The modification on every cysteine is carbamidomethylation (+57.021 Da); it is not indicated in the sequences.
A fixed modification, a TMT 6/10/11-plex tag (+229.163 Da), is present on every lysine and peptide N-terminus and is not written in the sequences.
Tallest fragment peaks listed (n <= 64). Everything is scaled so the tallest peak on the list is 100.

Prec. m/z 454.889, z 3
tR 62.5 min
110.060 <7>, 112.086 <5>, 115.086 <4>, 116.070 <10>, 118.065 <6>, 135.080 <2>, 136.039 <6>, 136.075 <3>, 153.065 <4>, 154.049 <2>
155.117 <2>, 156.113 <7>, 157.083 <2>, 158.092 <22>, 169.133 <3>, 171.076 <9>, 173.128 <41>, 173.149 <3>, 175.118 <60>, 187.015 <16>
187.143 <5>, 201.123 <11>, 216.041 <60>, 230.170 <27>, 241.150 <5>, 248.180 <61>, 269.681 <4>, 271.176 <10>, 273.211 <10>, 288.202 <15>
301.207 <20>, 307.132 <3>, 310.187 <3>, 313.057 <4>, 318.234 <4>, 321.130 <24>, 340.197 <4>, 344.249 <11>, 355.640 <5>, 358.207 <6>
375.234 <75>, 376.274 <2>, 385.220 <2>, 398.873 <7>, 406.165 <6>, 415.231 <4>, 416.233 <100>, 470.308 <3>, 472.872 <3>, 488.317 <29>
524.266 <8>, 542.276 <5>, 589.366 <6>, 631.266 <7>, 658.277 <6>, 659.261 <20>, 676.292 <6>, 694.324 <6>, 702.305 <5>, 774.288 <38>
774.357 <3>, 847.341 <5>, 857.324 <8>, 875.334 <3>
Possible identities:
1. ADY[+79.9663]DTLSLR: 0.99
Modified residues: phosphorylation on Y3
Explained intensity: 68%
Cleavages seen: 8 of 8
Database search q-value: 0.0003
From protein: Plakophilin-3 (PKP3, Q9Y446)
Protein's organism: Homo sapiens
Observed mass: 1361.645 Da
Stretches of unproven order: none
Assigned peaks:
m/z 416.23: b2
m/z 375.23: y3
m/z 216.04: immonium Y(ph)
m/z 175.12: y1
m/z 173.13: int. LS-CO
m/z 774.29: b4
m/z 488.32: y4
m/z 230.17: cleaved tag
m/z 158.09: y1-NH3
m/z 301.21: b1
m/z 659.26: b3
m/z 288.20: y2
m/z 201.12: int. LS
m/z 273.21: a1
m/z 271.18: y2-NH3
m/z 857.32: b5-H2O
m/z 631.27: a3
m/z 358.21: y3-NH3
m/z 589.37: y5
m/z 112.09: immonium R-NH3
m/z 847.34: a5
m/z 875.33: b5
m/z 470.31: y4-H2O
m/z 136.08: immonium Y

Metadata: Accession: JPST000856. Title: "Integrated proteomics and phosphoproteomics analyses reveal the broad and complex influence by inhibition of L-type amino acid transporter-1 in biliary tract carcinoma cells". Sample origin: Homo sapiens. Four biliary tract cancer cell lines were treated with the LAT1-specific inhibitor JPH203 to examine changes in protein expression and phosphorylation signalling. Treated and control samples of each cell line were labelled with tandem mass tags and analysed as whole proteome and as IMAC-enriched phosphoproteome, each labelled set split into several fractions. Experimental condition: strain: HuCCT1; material: biliary tract cancer cells; extract: IMAC phosphopeptide enrichment. Proteolysis was carried out with trypsin. Instrument of acquisition: Q Exactive.